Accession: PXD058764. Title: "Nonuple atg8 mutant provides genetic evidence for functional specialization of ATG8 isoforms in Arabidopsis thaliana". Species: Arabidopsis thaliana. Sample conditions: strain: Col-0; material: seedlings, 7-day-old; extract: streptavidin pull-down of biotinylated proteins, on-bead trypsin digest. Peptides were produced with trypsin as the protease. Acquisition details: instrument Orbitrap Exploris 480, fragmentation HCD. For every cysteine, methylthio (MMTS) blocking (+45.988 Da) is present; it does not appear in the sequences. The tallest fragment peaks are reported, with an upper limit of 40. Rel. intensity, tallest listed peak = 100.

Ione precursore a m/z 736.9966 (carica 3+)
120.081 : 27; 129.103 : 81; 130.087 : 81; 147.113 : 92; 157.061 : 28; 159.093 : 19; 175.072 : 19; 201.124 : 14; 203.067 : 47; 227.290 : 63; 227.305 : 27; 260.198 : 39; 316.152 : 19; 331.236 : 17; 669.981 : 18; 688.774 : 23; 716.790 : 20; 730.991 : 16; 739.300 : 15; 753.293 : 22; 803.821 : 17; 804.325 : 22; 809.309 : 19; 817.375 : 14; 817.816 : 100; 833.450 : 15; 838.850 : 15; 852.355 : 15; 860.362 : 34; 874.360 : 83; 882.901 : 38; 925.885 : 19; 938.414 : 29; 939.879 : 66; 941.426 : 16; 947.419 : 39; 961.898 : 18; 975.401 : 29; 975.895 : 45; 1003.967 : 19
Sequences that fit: {"SDLEMQYETLQEELMALK with a calcium ion in place of two protons (+37.947 Da) (unlocalised)": "tentative, 40%"}
Interpreted peaks: 147.11 [y1], 129.10 [y1-H2O], 130.09 [y1-NH3], 203.07 [b2], 947.42 [y15²⁺], 260.20 [y2], 882.90 [y14²⁺], 938.41 [y15-H2O²⁺], 1003.97 [y16²⁺], 175.07 [a2], 316.15 [b3], 331.24 [y3], 730.99 [p-H2O³⁺], 833.45 [y7], 817.38 [y13²⁺]